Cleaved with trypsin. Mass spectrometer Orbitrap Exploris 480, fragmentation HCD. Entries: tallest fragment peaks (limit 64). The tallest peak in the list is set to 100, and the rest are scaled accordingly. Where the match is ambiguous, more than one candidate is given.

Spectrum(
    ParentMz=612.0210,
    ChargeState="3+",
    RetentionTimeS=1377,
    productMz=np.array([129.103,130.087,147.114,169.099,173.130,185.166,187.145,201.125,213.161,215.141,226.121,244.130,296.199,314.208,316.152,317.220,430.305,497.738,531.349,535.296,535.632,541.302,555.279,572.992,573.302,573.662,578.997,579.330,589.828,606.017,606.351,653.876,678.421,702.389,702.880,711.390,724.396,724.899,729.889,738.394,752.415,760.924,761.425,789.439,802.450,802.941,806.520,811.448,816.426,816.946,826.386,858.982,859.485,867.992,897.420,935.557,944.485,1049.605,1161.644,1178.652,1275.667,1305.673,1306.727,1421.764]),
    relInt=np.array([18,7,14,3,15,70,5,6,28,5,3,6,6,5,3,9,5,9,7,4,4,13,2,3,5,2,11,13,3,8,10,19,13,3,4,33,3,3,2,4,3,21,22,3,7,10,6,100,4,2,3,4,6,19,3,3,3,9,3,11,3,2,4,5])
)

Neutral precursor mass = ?
1833.041 Da = 3 × (m/z − 1.00728).

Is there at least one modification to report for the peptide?
No reportable modification.

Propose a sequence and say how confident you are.
1. VLTVDKENEKFTLGIK	0.99

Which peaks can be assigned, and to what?
129.10 y(1)-18
130.09 y(1)-17
147.11 y(1)
173.13 int TV-28
185.17 a(2)
187.15 int LT-28
201.13 int TV
213.16 b(2)
215.14 int LT
244.13 int DK
296.20 b(3)-18
314.21 b(3)
316.15 int TVD
317.22 y(3)
430.31 y(4)
531.35 y(5)
541.30 y(14)(3+)
579.00 y(15)(3+)
579.33 y(15)(3+)+i
589.83 y(10)(2+)
606.02 precursor-18(3+)
606.35 precursor-18(3+)+i
653.88 y(11)(2+)
678.42 y(6)
702.39 y(12)-18(2+)
702.88 b(12)(2+)
711.39 y(12)(2+)
752.42 y(13)-17(2+)
760.92 y(13)(2+)
761.43 y(13)(2+)+i
802.45 y(14)-18(2+)
802.94 y(14)-17(2+)
806.52 y(7)
811.45 y(14)(2+)
858.98 y(15)-18(2+)
859.49 y(15)-17(2+)
867.99 y(15)(2+)
935.56 y(8)
1049.61 y(9)
1178.65 y(10)
1421.76 y(12)